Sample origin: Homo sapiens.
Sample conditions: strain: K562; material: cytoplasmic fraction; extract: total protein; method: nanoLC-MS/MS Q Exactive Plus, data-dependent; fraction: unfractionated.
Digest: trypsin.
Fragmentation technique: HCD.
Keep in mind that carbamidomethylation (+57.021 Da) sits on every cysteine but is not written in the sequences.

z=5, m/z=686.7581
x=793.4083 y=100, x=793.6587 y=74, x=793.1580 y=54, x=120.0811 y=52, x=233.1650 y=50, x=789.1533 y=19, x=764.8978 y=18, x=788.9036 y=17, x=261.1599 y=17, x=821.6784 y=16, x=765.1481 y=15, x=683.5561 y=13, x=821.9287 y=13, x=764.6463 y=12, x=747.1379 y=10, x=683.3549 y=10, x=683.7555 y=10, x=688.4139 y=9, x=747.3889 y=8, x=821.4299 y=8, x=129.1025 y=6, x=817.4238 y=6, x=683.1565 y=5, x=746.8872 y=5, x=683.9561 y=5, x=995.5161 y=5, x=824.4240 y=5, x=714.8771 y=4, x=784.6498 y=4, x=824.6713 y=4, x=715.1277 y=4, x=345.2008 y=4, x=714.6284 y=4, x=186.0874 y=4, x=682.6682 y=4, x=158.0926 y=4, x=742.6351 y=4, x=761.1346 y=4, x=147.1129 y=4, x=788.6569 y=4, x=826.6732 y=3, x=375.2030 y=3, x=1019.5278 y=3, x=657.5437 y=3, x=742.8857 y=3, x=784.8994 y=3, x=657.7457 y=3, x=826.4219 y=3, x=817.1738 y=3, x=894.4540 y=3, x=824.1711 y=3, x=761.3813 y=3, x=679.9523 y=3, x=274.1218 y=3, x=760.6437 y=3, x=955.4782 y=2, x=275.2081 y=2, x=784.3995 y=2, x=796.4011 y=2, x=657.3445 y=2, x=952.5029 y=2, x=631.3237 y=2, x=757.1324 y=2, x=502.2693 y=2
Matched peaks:
imm F	120.0811
y1-18	129.1025
y1	147.1129
a2	233.1650
b2	261.1599
y2	275.2081
y5^2	345.2008
b3	375.2030
y11^3	502.2693
y26^5	657.3445
y26^5 M+1	657.5437
y26^5 M+2	657.7457
parent-18^5	683.1565
parent-17^5	683.3549
parent-17^5 M+1	683.5561
parent-17^5 M+2	683.7555
parent-17^5 M+3	683.9561
y12^2	817.4238
y22^3	952.5029
y14^2	955.4782
y23^3	995.5161
y15^2	1019.5278
Interpretation: FLNAENAQKFKTKFEECRKEIEEREKK
Confidence in the match: fairly high
Elemental formula: C150H241N43O47S; Precursor mass error: +0.9 ppm; Explained intensity: 31%; Bond coverage: 12 of 26; Measured neutral mass: 3428.754 Da; Order not fixed by the main ion series: N6-T12, F14-E15, C17-E22, E23-E25